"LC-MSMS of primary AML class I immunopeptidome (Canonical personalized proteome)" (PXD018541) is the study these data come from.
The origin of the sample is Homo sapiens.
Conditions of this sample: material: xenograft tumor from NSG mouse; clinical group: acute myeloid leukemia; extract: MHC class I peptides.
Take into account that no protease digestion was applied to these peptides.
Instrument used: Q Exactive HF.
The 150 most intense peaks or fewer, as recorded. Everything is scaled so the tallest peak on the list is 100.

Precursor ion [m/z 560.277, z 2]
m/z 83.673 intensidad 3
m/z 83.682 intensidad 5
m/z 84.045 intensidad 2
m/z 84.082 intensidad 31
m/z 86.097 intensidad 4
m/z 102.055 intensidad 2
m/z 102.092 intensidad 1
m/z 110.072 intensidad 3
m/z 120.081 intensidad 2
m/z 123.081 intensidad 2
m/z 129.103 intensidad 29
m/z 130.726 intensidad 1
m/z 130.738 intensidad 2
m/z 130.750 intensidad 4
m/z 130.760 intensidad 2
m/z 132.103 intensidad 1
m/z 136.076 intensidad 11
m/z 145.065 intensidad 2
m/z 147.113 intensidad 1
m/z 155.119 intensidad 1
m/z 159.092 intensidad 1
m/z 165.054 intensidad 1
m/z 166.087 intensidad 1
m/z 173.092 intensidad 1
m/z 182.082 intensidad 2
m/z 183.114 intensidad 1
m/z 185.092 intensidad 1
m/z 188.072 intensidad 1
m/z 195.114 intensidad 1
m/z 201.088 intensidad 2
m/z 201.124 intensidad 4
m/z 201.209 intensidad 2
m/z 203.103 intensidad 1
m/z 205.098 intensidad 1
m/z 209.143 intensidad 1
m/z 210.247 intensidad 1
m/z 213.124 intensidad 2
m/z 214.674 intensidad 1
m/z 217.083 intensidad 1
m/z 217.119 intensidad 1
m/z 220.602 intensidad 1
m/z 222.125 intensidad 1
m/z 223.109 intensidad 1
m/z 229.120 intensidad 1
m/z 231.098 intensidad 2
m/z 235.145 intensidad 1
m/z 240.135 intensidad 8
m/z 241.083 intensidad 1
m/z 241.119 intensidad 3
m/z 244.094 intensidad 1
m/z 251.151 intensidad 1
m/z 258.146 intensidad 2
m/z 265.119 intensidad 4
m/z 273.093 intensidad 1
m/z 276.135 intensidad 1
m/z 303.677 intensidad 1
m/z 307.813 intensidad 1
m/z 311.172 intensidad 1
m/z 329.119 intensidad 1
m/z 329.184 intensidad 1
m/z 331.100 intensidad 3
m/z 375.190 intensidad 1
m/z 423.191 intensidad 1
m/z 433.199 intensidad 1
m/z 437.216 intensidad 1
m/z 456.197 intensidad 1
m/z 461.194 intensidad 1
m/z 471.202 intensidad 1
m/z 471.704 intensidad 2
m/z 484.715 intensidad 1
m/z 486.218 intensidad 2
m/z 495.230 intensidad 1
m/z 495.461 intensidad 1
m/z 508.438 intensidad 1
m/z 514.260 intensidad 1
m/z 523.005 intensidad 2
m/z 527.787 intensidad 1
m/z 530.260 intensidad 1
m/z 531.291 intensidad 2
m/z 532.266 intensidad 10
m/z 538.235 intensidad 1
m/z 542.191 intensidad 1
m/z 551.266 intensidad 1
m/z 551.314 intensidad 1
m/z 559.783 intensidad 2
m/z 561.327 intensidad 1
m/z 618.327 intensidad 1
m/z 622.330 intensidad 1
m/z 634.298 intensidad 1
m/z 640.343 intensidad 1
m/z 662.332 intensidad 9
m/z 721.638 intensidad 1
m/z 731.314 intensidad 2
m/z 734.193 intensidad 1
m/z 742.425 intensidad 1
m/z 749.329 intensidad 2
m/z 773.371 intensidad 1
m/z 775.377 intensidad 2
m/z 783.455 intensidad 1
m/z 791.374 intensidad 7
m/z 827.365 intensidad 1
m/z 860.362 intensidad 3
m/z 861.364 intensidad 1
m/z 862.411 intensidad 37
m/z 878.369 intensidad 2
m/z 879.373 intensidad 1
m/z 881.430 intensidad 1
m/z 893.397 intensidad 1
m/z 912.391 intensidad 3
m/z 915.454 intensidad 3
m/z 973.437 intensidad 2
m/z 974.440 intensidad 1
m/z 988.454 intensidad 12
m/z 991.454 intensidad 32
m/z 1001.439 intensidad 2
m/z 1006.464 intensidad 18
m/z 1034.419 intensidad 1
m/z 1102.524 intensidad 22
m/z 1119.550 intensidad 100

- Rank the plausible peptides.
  {"KEAEMRQDL": "99%"}

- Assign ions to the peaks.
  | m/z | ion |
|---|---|
| 84.05 | imm(E-H2O) |
| 84.08 | imm(K-NH3) |
| 86.10 | imm(L/I) |
| 102.06 | imm(E) |
| 132.10 | y1 |
| 229.12 | y2-H2O |
| 240.14 | b2-H2O |
| 241.12 | b2-NH3 |
| 258.15 | b2 |
| 311.17 | b3-H2O |
| 329.18 | b3 |
| 375.19 | y3 |
| 437.22 | b7++ |
| 486.22 | b8-NH3++ |
| 514.26 | y4-NH3 |
| 531.29 | y4 |
| 662.33 | y5 |
| 773.37 | y6-H2O |
| 791.37 | y6 |
| 862.41 | y7 |
| 973.44 | y8-H2O |
| 974.44 | y8-H2O M+1 |
| 988.45 | b8 |
| 991.45 | y8 |
| 1119.55 | precursor |

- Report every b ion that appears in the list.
  b2, b3, b7 and b8.